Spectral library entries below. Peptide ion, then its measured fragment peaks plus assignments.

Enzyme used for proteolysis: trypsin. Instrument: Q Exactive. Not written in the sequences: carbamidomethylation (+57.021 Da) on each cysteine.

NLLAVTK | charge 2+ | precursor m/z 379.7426
x=101.108 i=2 label=immonium K
x=120.081 i=10
x=129.102 i=37 label=y1-H2O
x=130.086 i=23 label=y1-NH3
x=136.076 i=2
x=138.091 i=7
x=141.102 i=14
x=143.118 i=7 label=internal AV-CO
x=147.113 i=34 label=y1
x=155.118 i=26
x=157.134 i=24 label=internal LA-CO
x=158.092 i=3
x=166.086 i=6
x=171.113 i=9 label=internal AV
x=173.128 i=7
x=175.119 i=9
x=183.113 i=30
x=185.129 i=33 label=internal LA
x=199.181 i=4 label=internal LL-CO
x=200.139 i=100 label=a2
x=201.123 i=11 label=y4-NH3++
x=204.134 i=1
x=209.166 i=2
x=211.108 i=2 label=b2-NH3
x=212.140 i=3
x=213.123 i=2
x=215.139 i=1
x=227.176 i=3 label=internal LL
x=228.135 i=11 label=b2
x=230.150 i=18 label=y2-H2O
x=237.160 i=8
x=248.160 i=72 label=y2
x=254.150 i=1 label=internal AVT-H2O
x=271.176 i=5
x=272.159 i=6 label=internal AVT
x=279.170 i=11
x=282.180 i=3
x=284.197 i=6 label=internal LAV
x=289.151 i=1
x=298.213 i=2 label=internal LLA
x=307.166 i=13
x=308.197 i=8
x=324.189 i=2 label=b3-NH3
x=327.714 i=2
x=329.219 i=3 label=y3-H2O
x=341.219 i=3 label=b3
x=347.229 i=23 label=y3
x=350.207 i=2
x=367.231 i=2
x=375.234 i=2
x=385.245 i=6 label=internal LAVT
x=407.263 i=2
x=418.266 i=50 label=y4
x=445.244 i=1
x=449.278 i=2
x=462.267 i=22
x=477.269 i=2
x=531.350 i=31 label=y5
x=541.334 i=1
x=575.352 i=17
x=644.430 i=2 label=y6
x=646.393 i=15
x=654.418 i=7
x=724.422 i=12
Posterior probability: 99%

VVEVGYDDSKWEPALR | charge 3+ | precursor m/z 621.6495
x=101.071 i=9
x=102.056 i=4 label=immonium E
x=120.081 i=4
x=129.103 i=34
x=136.076 i=46 label=immonium Y
x=147.113 i=3
x=156.102 i=2
x=159.092 i=2 label=immonium W
x=169.097 i=5 label=internal PA
x=171.149 i=100 label=a2
x=175.120 i=20 label=y1
x=183.114 i=15
x=193.098 i=26 label=internal GY-CO
x=198.124 i=2 label=internal SK-H2O
x=199.145 i=41 label=b2
x=199.181 i=12
x=201.124 i=32 label=internal VE-CO
x=211.108 i=12 label=internal VE-H2O
x=216.135 i=10 label=internal SK
x=221.093 i=10 label=internal GY
x=227.175 i=4
x=229.119 i=17 label=internal VE
x=231.113 i=2
x=242.150 i=3
x=268.129 i=4 label=internal EVG-H2O
x=271.177 i=5 label=y2-NH3
x=279.097 i=3 label=internal YD
x=282.183 i=2 label=internal PAL
x=286.139 i=2 label=internal EVG
x=288.203 i=2 label=y2
x=310.178 i=8 label=b3-H2O
x=313.150 i=2
x=315.177 i=4
x=328.187 i=12 label=b3
x=331.126 i=3
x=336.121 i=7 label=internal GYD
x=359.240 i=2 label=y3
x=403.200 i=4
x=439.269 i=8 label=y4-NH3
x=451.146 i=4 label=internal GYDD
x=456.294 i=72 label=y4
x=499.243 i=4
x=567.326 i=2 label=y5-H2O
x=585.338 i=21 label=y5
x=589.236 i=2
x=652.332 i=5
x=740.357 i=5
x=771.416 i=61 label=y6
x=886.426 i=4
x=887.431 i=9
x=899.515 i=7 label=y7
x=900.507 i=4
x=986.542 i=22 label=y8
x=988.539 i=3
x=997.458 i=3
x=1101.565 i=16 label=y9
x=1216.609 i=19 label=y10
x=1217.593 i=11
x=1436.655 i=6
x=1436.686 i=16 label=y12
x=1437.698 i=17 label=y12 13C
x=1535.746 i=9 label=y13
x=1646.772 i=5 label=y14-H2O
x=1665.808 i=5
Posterior probability: 99%